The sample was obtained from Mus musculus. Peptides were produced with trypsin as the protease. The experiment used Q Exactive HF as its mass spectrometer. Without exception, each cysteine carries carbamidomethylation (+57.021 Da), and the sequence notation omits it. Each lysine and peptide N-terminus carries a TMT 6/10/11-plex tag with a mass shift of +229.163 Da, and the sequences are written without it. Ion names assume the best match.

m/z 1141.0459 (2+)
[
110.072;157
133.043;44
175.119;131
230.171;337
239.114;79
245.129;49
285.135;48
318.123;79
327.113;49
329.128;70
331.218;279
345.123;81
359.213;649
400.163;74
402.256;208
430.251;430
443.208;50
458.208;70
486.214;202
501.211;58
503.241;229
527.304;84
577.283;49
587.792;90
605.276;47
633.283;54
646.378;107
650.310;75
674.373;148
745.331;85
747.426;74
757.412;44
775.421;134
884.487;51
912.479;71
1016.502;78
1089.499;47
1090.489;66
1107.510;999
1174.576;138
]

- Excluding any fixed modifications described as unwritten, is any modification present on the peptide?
  No, none to report.

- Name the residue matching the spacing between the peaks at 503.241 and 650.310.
  The match is phenylalanine (F): gap 147.069, residue mass 147.068.

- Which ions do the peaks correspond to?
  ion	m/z
H immonium	110.072
C(cam) immonium	133.043
y1	175.119
cleaved tag	230.171
TH internal	239.114
PF internal	245.129
HF internal	285.135
y2-NH3	318.123
PSC-H2O internal	327.113
PAC internal	329.128
a1	331.218
PSC internal	345.123
b1	359.213
HFD internal	400.163
a2	402.256
b2	430.251
PSCL internal	458.208
y4-NH3	486.214
THFD internal	501.211
y4	503.241
b3	527.304
b8++	587.792
PSCLF internal	605.276
y5-NH3	633.283
a4	646.378
y5	650.310
b4	674.373
PFTHFD internal	745.331
a5	747.426
b5-H2O	757.412
b5	775.421
a6	884.487
b6	912.479
y9-H2O	1089.499
y9-NH3	1090.489
y9	1107.510
b8	1174.576

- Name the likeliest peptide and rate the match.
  {"EAPFTHFDPSCLFPACR": "99%"}

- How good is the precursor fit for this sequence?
  Theoretical m/z 1141.0402; mass error +5.0 ppm.

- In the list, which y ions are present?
  y1, y4, y5 and y9.

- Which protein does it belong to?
  Carbonic anhydrase 3 (Ca3, P16015), residues 172 to 188.

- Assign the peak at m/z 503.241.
  Ion y4 is the peak at m/z 503.241: the last 4 residues (PACR), charge 1+.